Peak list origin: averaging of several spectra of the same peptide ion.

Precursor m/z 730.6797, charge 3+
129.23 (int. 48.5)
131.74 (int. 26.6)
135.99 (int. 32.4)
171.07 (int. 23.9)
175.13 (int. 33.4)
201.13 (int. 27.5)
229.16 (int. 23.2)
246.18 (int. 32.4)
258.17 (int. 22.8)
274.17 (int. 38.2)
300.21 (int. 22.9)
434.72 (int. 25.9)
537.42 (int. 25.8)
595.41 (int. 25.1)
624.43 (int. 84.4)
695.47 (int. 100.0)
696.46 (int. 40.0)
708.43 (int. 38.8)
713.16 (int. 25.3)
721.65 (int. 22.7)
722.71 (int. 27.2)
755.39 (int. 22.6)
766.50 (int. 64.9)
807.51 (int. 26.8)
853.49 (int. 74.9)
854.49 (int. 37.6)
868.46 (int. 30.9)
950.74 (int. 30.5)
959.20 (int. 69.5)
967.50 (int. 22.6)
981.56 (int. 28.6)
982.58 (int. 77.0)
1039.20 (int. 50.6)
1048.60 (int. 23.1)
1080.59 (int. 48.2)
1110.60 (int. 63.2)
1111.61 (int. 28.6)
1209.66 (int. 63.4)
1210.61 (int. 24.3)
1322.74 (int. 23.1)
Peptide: LC[+57.0215]DDLNHLVQESAASQYAR - confident
Theoretical neutral mass: 2189.0171 Da
Intensity explained: 75%
Matched peaks:
mz,ion
135.99,imm Y
175.13,y1
229.16,y2-NH3
246.18,y2 or a2
274.17,b2
434.72,b7++
537.42,y4
624.43,y5
695.47,y6
696.46,y6 13C
713.16,b12++
721.65,y13-H2O++
766.50,y7
853.49,y8
854.49,y8 13C
868.46,b7
959.20,y17++
981.56,b8
982.58,y9
1039.20,y18++
1080.59,b9
1110.60,y10
1111.61,y10 13C
1209.66,y11
1210.61,y11 13C
1322.74,y12

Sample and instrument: Organism(s): Zea mays. Precursor fragmentation: HCD. Fragment masses are of low resolution, good to about 0.5 m/z.